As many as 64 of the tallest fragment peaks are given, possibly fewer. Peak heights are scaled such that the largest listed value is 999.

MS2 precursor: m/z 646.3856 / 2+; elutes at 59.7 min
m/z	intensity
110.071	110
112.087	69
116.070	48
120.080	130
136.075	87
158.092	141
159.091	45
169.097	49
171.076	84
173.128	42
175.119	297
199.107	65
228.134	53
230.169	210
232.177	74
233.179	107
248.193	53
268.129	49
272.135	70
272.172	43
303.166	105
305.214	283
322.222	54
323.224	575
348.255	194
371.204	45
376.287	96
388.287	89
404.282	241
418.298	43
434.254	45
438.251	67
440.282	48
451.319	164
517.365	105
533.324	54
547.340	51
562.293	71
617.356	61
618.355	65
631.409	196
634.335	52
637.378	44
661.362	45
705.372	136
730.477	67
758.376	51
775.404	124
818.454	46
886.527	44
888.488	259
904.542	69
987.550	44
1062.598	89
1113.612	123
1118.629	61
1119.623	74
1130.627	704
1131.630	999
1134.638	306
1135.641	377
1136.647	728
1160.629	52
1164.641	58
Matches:
1. [+304.2071]-VINVSSVGGR, probability 99%
Modified residues: a TMTpro tag on the N-terminus; Precursor error: -1.1 ppm; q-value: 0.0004; Protein match: Dehydrogenase/reductase SDR family member 9 (DHRS9, Q9BPW9); Position in protein: 159-168; Taxon: Homo sapiens; Neutral mass: 1290.757 Da
Peak annotations: y1 (175.119), y6 (562.293), y7 (661.362), y8 (775.404), y9 (888.488), b1 (404.282), b2 (517.365), b3 (631.409), b4 (730.477), b6 (904.542), y1-NH3 (158.092), y3-NH3 (272.135), y4-NH3 (371.204), y8-NH3 (758.376), b6-H2O (886.527), a1 (376.287), prec-H2O++ (637.378), Imm-R-NH3 (112.087), tag ion (305.214)

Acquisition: Taxon: Homo sapiens. Digestion of the proteins employed trypsin. Setup: Orbitrap Exploris 480, HCD.